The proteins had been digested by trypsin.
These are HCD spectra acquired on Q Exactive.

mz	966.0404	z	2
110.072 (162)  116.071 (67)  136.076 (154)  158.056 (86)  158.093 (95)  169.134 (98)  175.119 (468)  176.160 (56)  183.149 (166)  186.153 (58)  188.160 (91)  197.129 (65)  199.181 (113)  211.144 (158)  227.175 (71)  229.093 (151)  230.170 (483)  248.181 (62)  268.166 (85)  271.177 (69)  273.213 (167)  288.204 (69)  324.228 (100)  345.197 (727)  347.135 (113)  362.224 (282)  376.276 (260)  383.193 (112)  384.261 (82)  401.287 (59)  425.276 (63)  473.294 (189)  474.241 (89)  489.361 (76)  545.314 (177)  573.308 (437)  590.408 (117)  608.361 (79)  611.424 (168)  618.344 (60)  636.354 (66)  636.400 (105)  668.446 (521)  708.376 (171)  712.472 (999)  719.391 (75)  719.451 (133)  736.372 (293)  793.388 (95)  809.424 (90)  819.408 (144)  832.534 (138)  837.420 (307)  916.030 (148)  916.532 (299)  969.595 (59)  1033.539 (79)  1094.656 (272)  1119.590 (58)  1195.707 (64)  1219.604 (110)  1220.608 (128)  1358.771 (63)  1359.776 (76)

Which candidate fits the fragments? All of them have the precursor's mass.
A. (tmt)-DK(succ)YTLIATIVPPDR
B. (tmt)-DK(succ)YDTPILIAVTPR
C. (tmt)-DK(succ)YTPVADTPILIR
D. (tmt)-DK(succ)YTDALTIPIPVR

(tmt)-DK(succ)YTPVADTPILIR, listed as C.

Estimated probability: 90%
Interpreted peaks:
| m/z | ion |
|---|---|
| 136.076 | Y immonium |
| 158.093 | y(1)-NH3 |
| 169.134 | PV-CO internal |
| 175.119 | y(1) |
| 183.149 | PI-CO internal |
| 197.129 | PV internal |
| 199.181 | IL-CO internal |
| 211.144 | PI internal |
| 227.175 | IL internal |
| 230.170 | cleaved tag |
| 268.166 | PVA internal |
| 271.177 | y(2)-NH3 |
| 288.204 | y(2) |
| 324.228 | PIL internal |
| 345.197 | b(1) |
| 383.193 | PVAD internal |
| 384.261 | y(3)-NH3 |
| 401.287 | y(3) |
| 425.276 | TPIL internal |
| 545.314 | a(2) |
| 573.308 | b(2) |
| 611.424 | y(5) |
| 708.376 | a(3) |
| 712.472 | y(6) |
| 736.372 | b(3) |
| 809.424 | a(4) |
| 819.408 | b(4)-H2O |
| 837.420 | b(4) |
| 1033.539 | b(6) |
| 1094.656 | y(10) |
| 1195.707 | y(11) |
| 1219.604 | b(8) |
| 1220.608 | b(8) 13C |
| 1358.771 | y(12) |
| 1359.776 | y(12) 13C |